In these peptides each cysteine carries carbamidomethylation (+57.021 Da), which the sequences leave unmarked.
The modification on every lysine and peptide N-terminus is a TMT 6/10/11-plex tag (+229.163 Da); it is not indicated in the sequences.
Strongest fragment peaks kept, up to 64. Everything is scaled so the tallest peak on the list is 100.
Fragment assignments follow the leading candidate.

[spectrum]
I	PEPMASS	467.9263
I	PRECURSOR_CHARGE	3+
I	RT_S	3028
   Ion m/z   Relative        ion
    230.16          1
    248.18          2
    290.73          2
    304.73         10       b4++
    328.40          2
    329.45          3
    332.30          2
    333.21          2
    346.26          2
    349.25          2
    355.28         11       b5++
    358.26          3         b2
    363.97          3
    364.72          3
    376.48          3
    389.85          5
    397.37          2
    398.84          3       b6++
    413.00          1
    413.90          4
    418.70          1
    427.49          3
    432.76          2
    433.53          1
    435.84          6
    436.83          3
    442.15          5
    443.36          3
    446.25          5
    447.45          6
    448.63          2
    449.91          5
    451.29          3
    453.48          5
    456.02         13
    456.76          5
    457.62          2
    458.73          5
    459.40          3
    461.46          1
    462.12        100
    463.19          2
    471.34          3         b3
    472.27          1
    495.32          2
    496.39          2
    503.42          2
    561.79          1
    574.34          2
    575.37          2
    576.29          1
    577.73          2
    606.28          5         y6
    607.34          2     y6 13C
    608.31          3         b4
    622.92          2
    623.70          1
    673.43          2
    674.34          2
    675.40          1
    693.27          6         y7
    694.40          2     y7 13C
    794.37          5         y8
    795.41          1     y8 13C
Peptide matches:
- AGIHTSGSLSSR | 99%
Formula: C55[13C]4H101N18[15N]O20
Mass error: -0.3 ppm
Backbone bonds with an ion: 5 of 11
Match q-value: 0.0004
Neutral mass: 1400.757 Da
Stretches of unproven order: A1-G2, G7-R12

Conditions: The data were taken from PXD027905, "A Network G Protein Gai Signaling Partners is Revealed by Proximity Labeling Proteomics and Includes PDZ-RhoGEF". Sample origin: Homo sapiens. The protease here was trypsin. MS2 spectra: CID, acquired on Orbitrap Fusion. Expect fragment mass errors of up to 0.5 m/z.